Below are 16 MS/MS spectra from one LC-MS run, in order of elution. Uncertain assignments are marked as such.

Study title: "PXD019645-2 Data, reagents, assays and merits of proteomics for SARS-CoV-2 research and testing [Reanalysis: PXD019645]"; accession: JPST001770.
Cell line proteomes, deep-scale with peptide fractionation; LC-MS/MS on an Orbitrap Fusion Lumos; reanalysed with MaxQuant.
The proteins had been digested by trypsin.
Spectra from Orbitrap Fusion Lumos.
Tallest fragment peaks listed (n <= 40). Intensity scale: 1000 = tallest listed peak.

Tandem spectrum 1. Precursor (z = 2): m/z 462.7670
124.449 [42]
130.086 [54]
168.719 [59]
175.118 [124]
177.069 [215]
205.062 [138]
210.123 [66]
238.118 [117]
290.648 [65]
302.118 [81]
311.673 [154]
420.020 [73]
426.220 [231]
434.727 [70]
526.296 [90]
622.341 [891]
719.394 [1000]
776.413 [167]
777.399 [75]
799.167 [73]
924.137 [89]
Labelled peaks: nothing assigned
What it could be: no reliable match
Measured neutral mass: 923.519 Da
Seems to contain ions of: M[+15.9949]GPPVGGHR, 2+, precursor 462.23. Ions: y1+ 175.12, b3+ 302.12, y4+ 426.22, y6+ 622.34, y7+ 719.39, y8+ 776.41

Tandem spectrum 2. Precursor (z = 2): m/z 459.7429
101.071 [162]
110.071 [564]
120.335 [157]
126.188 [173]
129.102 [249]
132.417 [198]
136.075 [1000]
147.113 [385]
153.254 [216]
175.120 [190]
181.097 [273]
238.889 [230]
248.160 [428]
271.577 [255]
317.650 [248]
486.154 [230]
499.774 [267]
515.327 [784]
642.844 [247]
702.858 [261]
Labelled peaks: nothing assigned
What it could be: no confident match
Measured neutral mass: 917.471 Da

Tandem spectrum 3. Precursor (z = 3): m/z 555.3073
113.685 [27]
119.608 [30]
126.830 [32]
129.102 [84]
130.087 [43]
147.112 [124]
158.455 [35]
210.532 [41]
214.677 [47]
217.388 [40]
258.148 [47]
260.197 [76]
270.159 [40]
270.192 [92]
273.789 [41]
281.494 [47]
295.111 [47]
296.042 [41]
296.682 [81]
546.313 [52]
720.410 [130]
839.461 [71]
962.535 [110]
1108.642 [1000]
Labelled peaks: nothing assigned
What it could be: unknown
Measured neutral mass: 1662.900 Da

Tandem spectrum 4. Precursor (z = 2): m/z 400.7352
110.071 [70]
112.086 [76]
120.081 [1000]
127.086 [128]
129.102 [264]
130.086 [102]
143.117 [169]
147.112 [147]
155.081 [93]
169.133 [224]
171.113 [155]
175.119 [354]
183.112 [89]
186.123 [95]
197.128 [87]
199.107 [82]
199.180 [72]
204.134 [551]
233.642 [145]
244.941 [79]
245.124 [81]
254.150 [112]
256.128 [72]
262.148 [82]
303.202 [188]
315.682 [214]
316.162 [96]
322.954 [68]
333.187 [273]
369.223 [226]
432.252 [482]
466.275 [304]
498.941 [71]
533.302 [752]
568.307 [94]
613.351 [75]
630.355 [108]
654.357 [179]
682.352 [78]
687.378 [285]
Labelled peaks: [(175.12, "y1+"), (262.15, "y2+"), (333.19, "y3+"), (432.25, "y4+"), (533.30, "y5+"), (630.36, "y6+"), (315.68, "y6++"), (687.38, "y7+"), (171.11, "b2+"), (245.12, "y2-NH3+"), (316.16, "y3-NH3+"), (143.12, "a2+"), (256.13, "GPT internal"), (112.09, "immonium R-NH3")]
What it could be:
  LGPTVASR [0.99]
Elemental formula: C34H61N11O11
Precursor mass error: +0.8 ppm
Matched intensity: 41%
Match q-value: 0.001
Measured neutral mass: 799.456 Da

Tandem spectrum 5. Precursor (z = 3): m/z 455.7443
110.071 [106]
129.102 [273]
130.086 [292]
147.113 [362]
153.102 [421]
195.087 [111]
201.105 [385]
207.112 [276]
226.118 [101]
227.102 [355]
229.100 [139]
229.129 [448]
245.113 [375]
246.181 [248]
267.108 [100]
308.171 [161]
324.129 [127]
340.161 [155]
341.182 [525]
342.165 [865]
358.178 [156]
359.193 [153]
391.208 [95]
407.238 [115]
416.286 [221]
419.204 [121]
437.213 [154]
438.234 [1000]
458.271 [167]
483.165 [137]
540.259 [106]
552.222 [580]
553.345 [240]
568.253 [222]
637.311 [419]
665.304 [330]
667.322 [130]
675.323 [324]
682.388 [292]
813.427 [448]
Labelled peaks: nothing assigned
What it could be: no confident match
Measured neutral mass: 1364.211 Da

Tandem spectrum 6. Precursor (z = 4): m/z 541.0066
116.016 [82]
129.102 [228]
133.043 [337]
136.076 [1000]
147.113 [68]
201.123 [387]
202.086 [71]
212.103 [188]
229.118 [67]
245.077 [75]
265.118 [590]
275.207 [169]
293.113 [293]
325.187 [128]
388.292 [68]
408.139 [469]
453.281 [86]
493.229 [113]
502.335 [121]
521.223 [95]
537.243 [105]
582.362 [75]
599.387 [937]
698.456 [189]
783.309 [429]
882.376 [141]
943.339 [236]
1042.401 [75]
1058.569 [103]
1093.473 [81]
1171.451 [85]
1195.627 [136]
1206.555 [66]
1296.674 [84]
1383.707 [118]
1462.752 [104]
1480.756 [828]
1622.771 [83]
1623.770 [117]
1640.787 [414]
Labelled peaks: nothing assigned
What it could be: unidentified
Measured neutral mass: 2159.997 Da

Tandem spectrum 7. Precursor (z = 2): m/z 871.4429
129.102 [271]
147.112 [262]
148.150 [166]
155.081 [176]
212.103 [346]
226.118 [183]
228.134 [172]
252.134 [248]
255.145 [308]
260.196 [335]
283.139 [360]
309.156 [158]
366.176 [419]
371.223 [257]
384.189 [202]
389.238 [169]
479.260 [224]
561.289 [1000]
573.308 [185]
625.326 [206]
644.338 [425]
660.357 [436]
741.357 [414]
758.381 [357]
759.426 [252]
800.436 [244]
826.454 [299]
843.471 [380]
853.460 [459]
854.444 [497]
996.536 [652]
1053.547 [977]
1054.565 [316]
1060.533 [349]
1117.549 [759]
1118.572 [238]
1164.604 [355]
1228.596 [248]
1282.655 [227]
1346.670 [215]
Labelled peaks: nothing assigned
What it could be: no reliable match
Measured neutral mass: 1740.871 Da

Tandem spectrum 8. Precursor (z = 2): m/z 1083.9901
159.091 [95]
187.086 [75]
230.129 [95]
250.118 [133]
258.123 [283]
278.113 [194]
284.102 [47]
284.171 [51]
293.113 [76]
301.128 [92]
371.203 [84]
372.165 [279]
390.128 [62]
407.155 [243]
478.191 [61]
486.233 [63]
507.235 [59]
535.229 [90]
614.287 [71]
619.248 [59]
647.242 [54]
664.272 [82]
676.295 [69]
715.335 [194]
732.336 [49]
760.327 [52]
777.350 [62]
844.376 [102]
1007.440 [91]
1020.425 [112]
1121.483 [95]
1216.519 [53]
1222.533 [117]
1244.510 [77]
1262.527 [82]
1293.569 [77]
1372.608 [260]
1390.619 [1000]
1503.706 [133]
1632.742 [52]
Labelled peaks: [(284.17, "y2+"), (371.20, "y3+"), (486.23, "y4+"), (614.29, "y5+"), (715.34, "y6+"), (844.38, "y7+"), (1007.44, "y8+"), (1121.48, "y9+"), (1222.53, "y10+"), (1293.57, "y11+"), (1390.62, "y12+"), (1503.71, "y13+"), (1632.74, "y14+"), (258.12, "b2+"), (372.17, "b3+"), (535.23, "b4+"), (664.27, "b5+"), (777.35, "b6+"), (1372.61, "y12-H2O+"), (647.24, "b5-NH3+"), (760.33, "b6-NH3+"), (230.13, "a2+"), (507.24, "a4+"), (250.12, "NY-CO internal"), (278.11, "NY internal"), (293.11, "YE internal"), (301.13, "WN internal"), (407.16, "NYE internal"), (676.30, "PATNYE internal"), (159.09, "immonium W")]
What it could be:
  AWNYELPATNYETQDSHK [0.99]
Elemental formula: C96H135N25O33
Precursor mass error: +0.1 ppm
Matched intensity: 87%
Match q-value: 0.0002
Measured neutral mass: 2165.966 Da

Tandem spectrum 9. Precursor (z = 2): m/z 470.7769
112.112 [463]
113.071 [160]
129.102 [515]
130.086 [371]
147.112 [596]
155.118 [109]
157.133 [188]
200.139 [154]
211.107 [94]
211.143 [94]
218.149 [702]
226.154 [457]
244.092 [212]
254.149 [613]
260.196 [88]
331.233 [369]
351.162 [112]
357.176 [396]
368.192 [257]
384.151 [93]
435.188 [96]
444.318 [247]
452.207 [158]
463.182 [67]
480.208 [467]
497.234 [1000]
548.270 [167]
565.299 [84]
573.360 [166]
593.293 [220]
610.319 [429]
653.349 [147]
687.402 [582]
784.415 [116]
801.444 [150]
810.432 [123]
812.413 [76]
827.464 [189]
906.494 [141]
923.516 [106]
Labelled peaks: nothing assigned
What it could be: no confident match
Measured neutral mass: 939.539 Da

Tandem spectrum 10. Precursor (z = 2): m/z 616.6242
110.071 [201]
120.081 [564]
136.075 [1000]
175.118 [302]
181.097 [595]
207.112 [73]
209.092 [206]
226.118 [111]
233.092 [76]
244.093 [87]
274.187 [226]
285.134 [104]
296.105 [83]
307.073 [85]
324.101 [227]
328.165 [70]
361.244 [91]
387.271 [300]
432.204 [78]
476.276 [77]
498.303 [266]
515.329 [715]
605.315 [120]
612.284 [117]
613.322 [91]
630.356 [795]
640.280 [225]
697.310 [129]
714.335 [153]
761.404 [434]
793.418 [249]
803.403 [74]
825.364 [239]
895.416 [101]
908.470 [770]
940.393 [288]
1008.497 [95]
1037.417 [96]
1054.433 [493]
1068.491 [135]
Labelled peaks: nothing assigned
What it could be: no reliable match
Measured neutral mass: 1231.234 Da

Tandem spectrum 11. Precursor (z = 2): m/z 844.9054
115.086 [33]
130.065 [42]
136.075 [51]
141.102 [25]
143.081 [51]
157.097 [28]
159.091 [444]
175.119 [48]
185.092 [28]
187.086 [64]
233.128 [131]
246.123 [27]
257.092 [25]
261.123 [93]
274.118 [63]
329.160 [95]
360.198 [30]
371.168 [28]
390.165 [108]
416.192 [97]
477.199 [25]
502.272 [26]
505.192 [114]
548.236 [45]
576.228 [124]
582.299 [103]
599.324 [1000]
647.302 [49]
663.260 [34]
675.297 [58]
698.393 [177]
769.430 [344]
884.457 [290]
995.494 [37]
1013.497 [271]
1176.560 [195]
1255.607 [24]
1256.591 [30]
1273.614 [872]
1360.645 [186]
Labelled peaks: [(175.12, "y1+"), (360.20, "y3+"), (502.27, "y5+"), (599.32, "y6+"), (698.39, "y7+"), (769.43, "y8+"), (884.46, "y9+"), (1013.50, "y10+"), (1176.56, "y11+"), (1273.61, "y12+"), (1360.65, "y13+"), (143.08, "b2+"), (329.16, "b3+"), (416.19, "b4+"), (582.30, "y6-NH3+"), (995.49, "y10-H2O+"), (1255.61, "y12-H2O+"), (1256.59, "y12-NH3+"), (115.09, "a2+"), (157.10, "SP-CO internal"), (185.09, "SP internal"), (233.13, "PY-CO internal"), (246.12, "WS-CO internal"), (261.12, "PY internal"), (274.12, "WS internal"), (371.17, "WSP internal"), (390.17, "PYE internal"), (477.20, "SPYE internal"), (505.19, "PYED internal"), (576.23, "PYEDA internal"), (675.30, "PYEDAV internal"), (136.08, "immonium Y"), (159.09, "immonium W")]
What it could be:
  AAWSPYEDAVPAANAR [0.99]
Elemental formula: C75H109N21O24
Precursor mass error: +0.5 ppm
Matched intensity: 95%
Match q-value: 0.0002
Measured neutral mass: 1687.796 Da

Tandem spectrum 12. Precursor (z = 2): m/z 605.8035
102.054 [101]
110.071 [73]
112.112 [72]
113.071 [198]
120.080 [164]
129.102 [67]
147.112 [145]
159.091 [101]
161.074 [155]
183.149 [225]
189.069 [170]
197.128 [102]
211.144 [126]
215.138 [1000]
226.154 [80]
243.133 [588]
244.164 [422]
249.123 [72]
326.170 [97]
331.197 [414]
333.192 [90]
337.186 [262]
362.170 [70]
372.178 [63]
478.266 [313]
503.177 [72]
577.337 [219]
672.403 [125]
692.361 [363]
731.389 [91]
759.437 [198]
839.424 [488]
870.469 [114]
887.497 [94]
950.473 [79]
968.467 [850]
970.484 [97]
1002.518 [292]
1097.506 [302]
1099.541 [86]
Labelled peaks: [(147.11, "y1+"), (244.16, "y2+"), (331.20, "y3+"), (478.27, "y4+"), (577.34, "y5+"), (692.36, "y6+"), (839.42, "y7+"), (968.47, "y8+"), (1097.51, "y9+"), (243.13, "b2+"), (372.18, "b3+"), (129.10, "y1-H2O+"), (226.15, "y2-H2O+"), (950.47, "y8-H2O+"), (215.14, "a2+"), (362.17, "FDV internal"), (102.05, "immonium E"), (120.08, "immonium F")]
What it could be:
  LEEFDVFSPK [0.99]
Elemental formula: C57H83N11O18
Precursor mass error: +0.6 ppm
Matched intensity: 66%
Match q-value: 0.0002
Measured neutral mass: 1209.592 Da

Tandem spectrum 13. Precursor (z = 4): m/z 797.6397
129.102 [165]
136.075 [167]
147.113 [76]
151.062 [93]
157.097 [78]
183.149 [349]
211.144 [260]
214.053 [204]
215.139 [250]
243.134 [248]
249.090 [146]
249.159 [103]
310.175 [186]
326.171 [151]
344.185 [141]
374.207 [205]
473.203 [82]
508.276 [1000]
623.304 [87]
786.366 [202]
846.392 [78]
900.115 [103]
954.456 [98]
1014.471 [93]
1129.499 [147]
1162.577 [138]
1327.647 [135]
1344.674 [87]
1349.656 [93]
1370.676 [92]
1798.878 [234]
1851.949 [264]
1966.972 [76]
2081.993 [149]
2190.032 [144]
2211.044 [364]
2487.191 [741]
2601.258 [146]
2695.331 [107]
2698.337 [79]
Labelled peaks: [(147.11, "y1+"), (310.18, "y2+"), (508.28, "y4+"), (623.30, "y5+"), (786.37, "y6+"), (1014.47, "y8+"), (1129.50, "y9+"), (1370.68, "y11+"), (1851.95, "y15+"), (1966.97, "y16+"), (2081.99, "y17+"), (2211.04, "y18+"), (1162.58, "y19++"), (2487.19, "y20+"), (243.13, "b2+"), (344.19, "b3+"), (129.10, "y1-H2O+"), (326.17, "b3-H2O+"), (473.20, "b4-H2O+"), (215.14, "a2+"), (183.15, "PL-CO internal"), (211.14, "PL internal"), (249.09, "TM[+15.9949] internal"), (374.21, "PLY internal"), (136.08, "immonium Y")]
What it could be:
  LETM[+15.9949]PLYLEDDIRPDIKDDIYDPTYK [0.99]
Elemental formula: C143H219N31O49S
Precursor mass error: -0.7 ppm
Matched intensity: 76%
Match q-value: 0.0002
Measured neutral mass: 3186.530 Da

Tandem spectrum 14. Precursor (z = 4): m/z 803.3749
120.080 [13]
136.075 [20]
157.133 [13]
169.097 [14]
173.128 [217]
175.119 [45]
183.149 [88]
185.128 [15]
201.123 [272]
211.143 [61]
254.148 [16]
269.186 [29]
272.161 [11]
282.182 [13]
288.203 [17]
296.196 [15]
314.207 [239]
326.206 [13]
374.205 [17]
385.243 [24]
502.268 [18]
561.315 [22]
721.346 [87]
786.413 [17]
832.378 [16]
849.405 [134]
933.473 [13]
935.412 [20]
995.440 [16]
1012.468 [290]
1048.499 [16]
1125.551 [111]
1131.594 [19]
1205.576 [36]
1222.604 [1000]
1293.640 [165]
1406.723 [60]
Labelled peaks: nothing assigned
What it could be: none found
Measured neutral mass: 3209.470 Da

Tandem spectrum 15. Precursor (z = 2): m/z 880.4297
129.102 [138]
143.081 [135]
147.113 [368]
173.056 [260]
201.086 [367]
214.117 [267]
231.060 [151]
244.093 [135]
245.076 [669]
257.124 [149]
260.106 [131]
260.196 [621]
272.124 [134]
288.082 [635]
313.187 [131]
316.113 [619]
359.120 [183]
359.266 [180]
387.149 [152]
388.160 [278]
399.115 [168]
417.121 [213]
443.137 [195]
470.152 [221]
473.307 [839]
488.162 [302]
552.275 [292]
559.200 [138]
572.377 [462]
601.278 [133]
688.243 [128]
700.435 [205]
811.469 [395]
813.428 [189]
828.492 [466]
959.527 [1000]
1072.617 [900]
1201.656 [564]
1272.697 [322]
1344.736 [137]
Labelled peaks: nothing assigned
What it could be: no peptide assigned
Measured neutral mass: 1758.845 Da

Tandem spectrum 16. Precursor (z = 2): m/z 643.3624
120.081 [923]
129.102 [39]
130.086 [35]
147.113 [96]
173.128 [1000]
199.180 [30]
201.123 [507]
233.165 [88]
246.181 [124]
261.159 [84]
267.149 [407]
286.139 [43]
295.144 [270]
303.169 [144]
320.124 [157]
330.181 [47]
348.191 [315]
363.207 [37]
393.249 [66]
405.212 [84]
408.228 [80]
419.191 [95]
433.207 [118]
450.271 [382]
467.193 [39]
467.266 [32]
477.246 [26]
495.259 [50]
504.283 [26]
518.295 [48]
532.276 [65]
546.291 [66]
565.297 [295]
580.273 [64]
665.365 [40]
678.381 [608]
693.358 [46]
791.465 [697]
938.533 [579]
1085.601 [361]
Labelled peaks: nothing assigned
What it could be: not identified
Measured neutral mass: 1284.710 Da